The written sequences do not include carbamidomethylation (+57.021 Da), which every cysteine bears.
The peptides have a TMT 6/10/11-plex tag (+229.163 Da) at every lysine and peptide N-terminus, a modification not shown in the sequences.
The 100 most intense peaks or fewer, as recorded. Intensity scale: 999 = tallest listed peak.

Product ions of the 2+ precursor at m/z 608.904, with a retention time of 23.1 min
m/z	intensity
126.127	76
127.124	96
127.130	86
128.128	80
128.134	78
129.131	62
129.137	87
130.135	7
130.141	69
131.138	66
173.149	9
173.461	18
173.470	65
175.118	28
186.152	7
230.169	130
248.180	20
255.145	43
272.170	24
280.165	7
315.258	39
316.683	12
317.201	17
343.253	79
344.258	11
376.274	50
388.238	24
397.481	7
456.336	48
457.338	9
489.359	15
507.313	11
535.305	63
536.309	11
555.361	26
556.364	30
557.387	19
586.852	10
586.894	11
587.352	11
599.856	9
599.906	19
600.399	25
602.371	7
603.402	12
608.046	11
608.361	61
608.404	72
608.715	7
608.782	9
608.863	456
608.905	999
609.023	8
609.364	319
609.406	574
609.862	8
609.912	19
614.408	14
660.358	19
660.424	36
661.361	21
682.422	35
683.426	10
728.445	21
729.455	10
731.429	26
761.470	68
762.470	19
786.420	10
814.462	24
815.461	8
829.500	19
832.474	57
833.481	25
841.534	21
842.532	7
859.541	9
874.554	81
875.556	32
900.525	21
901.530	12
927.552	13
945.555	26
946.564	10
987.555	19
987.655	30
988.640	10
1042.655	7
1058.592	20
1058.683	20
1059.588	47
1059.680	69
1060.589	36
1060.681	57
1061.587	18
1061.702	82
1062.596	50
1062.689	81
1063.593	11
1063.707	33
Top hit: LLTGNLK - confident, 99%
Chemical formula: C50[13C]8H103N11[15N]2O14 | Backbone bonds with an ion: 6 of 6 | Source protein: Valine--tRNA ligase, mitochondrial (CTHT_0011860, G0S102) | Protein's organism: Chaetomium thermophilum | Observed mass: 1215.793 Da
Annotation: reporter (126.127), reporter (127.124), reporter (127.130), reporter (128.128), reporter (128.134), reporter (129.131), reporter (129.137), reporter (130.135), reporter (130.141), reporter (131.138), cleaved tag (230.169), a1 (315.258), b1 (343.253), b1 iso1 (344.258), y1 (376.274), b2 (456.336), b2 iso1 (457.338), y2 (489.359), b3 (557.387), prec-H2O++ (599.906), prec-NH3++ (600.399), y3 (603.402), prec++ (608.905), prec++ iso1 (609.406), prec++ iso2 (609.912), b4 (614.408), y4 (660.424), b5 (728.445), b5 iso1 (729.455), y5 (761.470), y5 iso1 (762.470), b6 (841.534), b6 iso1 (842.532), y6 (874.554), y6 iso1 (875.556)
Another precursor seems to contribute: SAFPVTIPR (2+), giving y1 (175.118), y2 (272.170), b2 (388.238), b3 (535.305), y6 (682.422), b5 (731.429), b6 (832.474), y8 (900.525), b7 (945.555)

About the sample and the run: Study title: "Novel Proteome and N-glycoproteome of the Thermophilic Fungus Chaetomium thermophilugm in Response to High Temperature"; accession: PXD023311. Taxon: Thermochaetoides thermophila. Conditions of this sample: strain: CGMCC 3.17990; material: mycelium; medium: CCM medium; time: 3 days growth; temperature: 30, 50 and 55 °C mixed in one TMT set; fraction: 12. The peptides result from digestion with trypsin. Mass spectrometer: Q Exactive Plus. Fragmentation method: HCD.